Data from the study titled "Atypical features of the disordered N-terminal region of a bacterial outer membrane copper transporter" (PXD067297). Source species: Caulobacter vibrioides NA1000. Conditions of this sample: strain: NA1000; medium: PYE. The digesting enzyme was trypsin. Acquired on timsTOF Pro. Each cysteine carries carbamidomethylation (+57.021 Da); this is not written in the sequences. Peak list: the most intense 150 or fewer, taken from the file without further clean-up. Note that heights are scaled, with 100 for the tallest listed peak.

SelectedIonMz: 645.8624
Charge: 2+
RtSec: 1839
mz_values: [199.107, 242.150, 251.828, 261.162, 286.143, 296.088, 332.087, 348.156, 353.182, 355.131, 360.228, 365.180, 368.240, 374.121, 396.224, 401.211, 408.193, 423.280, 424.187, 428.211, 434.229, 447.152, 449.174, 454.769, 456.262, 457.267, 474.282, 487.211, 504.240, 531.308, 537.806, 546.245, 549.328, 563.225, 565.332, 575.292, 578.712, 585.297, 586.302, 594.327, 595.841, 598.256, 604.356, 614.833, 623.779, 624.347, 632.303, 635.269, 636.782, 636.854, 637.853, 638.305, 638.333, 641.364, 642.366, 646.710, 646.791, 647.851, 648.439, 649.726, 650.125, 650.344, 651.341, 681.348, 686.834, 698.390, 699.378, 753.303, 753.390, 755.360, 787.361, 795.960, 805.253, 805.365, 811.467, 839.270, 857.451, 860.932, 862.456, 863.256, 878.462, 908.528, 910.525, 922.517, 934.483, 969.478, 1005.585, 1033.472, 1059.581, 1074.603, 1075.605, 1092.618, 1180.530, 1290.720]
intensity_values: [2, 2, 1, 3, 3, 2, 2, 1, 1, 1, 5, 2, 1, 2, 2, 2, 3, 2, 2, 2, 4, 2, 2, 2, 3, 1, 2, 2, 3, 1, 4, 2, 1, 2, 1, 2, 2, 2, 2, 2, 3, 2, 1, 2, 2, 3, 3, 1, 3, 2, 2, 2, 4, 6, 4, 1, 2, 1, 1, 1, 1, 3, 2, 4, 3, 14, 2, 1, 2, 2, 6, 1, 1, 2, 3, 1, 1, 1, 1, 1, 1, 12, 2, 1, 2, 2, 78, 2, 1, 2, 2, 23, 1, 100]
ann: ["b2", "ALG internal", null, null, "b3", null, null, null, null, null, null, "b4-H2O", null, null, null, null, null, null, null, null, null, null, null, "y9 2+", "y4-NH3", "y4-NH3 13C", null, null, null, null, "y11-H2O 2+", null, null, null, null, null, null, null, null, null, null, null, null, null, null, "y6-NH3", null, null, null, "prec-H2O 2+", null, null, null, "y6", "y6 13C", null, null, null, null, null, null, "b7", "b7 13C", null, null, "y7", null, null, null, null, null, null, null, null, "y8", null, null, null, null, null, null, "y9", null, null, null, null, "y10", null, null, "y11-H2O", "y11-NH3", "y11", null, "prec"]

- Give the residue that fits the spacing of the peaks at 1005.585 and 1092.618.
  The spacing of 87.033 matches serine (S), whose residue mass is 87.032.

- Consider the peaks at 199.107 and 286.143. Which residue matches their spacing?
  Gap: 87.036 | Match: serine (S) | Residue mass: 87.032

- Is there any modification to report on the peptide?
  Negative.

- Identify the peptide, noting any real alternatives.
  - TPSPPIGPALGQR [0.99]